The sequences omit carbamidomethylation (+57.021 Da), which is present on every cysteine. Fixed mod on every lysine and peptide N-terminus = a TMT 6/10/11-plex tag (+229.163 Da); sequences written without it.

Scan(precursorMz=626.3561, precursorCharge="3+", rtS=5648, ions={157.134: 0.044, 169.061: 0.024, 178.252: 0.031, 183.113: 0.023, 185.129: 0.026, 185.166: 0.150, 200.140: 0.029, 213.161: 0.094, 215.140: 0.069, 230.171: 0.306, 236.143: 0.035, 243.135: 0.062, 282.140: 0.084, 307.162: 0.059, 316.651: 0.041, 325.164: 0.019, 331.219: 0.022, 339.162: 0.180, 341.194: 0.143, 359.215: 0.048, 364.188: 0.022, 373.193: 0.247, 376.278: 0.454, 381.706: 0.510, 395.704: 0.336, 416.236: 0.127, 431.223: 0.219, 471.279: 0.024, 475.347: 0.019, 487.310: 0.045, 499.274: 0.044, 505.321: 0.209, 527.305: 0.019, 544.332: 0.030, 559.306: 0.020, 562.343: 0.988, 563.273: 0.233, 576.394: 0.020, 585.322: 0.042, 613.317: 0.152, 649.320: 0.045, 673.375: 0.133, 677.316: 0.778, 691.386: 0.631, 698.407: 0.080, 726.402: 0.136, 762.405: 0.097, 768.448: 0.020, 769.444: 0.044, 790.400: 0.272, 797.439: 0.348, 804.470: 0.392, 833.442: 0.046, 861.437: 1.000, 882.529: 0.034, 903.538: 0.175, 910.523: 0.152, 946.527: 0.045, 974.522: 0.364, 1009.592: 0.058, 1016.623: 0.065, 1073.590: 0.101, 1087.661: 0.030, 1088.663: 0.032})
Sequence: EGM[Oxidation]NIAIVLEGEK, 99%
Calculated mass: 1876.0381 Da | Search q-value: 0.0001 | From protein: Methyl-accepting chemotaxis sensory transducer (Dhaf_4040, B8FT34) | Protein positions: 75-87 | Organism: Desulfitobacterium hafniense | Order not shown by the fragments: none
Assignments:
* 376.278 = y1
* 505.321 = y2
* 562.343 = y3
* 691.386 = y4
* 804.470 = y5
* 903.538 = y6
* 1016.623 = y7
* 1087.661 = y8
* 544.332 = y8^2
* 359.215 = b1
* 416.236 = b2
* 563.273 = b3
* 677.316 = b4
* 790.400 = b5
* 861.437 = b6
* 974.522 = b7
* 1073.590 = b8
* 487.310 = y2-H2O
* 673.375 = y4-H2O
* 499.274 = b3-CH4SO
* 613.317 = b4-CH4SO
* 726.402 = b5-CH4SO
* 797.439 = b6-CH4SO
* 910.523 = b7-CH4SO
* 1009.592 = b8-CH4SO
* 331.219 = a1
* 649.320 = a4
* 762.405 = a5
* 833.442 = a6
* 946.527 = a7
* 157.134 = int. IA-CO
* 185.129 = int. IA
* 185.166 = int. IV-CO
* 213.161 = int. IV
* 215.140 = int. LE-CO
* 243.135 = int. LE
* 230.171 = whole tag
* 1088.663 = y8 iso1

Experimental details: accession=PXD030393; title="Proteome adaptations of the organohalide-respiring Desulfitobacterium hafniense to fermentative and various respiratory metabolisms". The sample under study is from Desulfitobacterium hafniense DCB-2. Protein cleavage by trypsin. Peptides were fragmented with HCD and the spectra were recorded on Orbitrap Fusion Lumos.